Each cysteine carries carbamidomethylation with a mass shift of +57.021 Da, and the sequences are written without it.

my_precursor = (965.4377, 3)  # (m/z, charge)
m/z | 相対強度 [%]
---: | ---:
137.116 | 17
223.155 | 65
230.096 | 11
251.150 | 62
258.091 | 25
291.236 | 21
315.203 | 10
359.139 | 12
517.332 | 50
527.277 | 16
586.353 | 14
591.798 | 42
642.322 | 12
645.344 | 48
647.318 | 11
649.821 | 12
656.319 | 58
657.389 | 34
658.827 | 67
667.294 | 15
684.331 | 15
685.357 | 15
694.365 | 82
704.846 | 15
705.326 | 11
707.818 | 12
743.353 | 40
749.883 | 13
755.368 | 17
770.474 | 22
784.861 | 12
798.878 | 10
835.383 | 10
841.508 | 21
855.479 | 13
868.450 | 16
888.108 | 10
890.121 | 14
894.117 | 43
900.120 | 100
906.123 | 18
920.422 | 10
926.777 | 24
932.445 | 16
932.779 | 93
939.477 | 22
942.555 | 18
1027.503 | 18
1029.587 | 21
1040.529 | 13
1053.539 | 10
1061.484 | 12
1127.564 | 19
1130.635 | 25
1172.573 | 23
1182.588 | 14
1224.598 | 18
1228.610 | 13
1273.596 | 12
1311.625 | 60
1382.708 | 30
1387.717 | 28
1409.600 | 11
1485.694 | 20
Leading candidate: HIK[Label:13C(6)15N(2)]EEPLS[Phospho]EEEPCTSTAIAS[Phospho]PEK[Label:13C(6)15N(2)]K[Label:13C(6)15N(2)], probability 0.99
Modifications: a heavy SILAC label on K3, phosphorylation on S8, phosphorylation on S20, a heavy SILAC label on K23 and a heavy SILAC label on K24 | Precursor error: -0.2 ppm | Share of listed intensity explained: 70% | Protein: Nucleolar protein 58 (NOP58, Q9Y2X3) | Neutral mass: 2893.291 Da
Ion assignments:
m/z 932.779: precursor-H3PO4+++
m/z 694.365: y13-H3PO4++
m/z 223.155: a2+
m/z 251.150: b2+
m/z 1311.625: b11-H3PO4+
m/z 656.319: b11-H3PO4++
m/z 517.332: y4+
m/z 645.344: b5+
m/z 591.798: b10-H3PO4++
m/z 743.353: y13++
m/z 657.389: y6-H3PO4+
m/z 1387.717: y13-H3PO4+
m/z 258.091: int. PC
m/z 1130.635: y11-H3PO4+
m/z 770.474: y7-H3PO4+
m/z 939.477: y8+
m/z 841.508: y8-H3PO4+
m/z 291.236: y2+
m/z 1029.587: y10-H3PO4+
m/z 1485.694: y13+
m/z 1127.564: y10+
m/z 942.555: y9-H3PO4+
m/z 755.368: y6+
m/z 137.116: y1-H2O+
m/z 868.450: y7+
m/z 527.277: b9-H3PO4++
m/z 667.294: y5-NH3+
m/z 704.846: b12-H3PO4++
m/z 684.331: y5+
m/z 586.353: y5-H3PO4+
m/z 1182.588: b10-H3PO4+
m/z 855.479: b7+
m/z 1040.529: y9+
m/z 1228.610: y11+
m/z 359.139: int. PCT
m/z 1273.596: y22-H3PO4++
m/z 784.861: b13-H3PO4++
m/z 230.096: int. PC-CO
m/z 1409.600: b11+
m/z 835.383: b14-H3PO4++
m/z 1053.539: b9-H3PO4+
m/z 798.878: y14-H2O++

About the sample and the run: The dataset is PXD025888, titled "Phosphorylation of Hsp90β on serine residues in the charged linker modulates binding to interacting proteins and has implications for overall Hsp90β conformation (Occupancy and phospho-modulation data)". The material is from Homo sapiens. Data acquired on Orbitrap Fusion.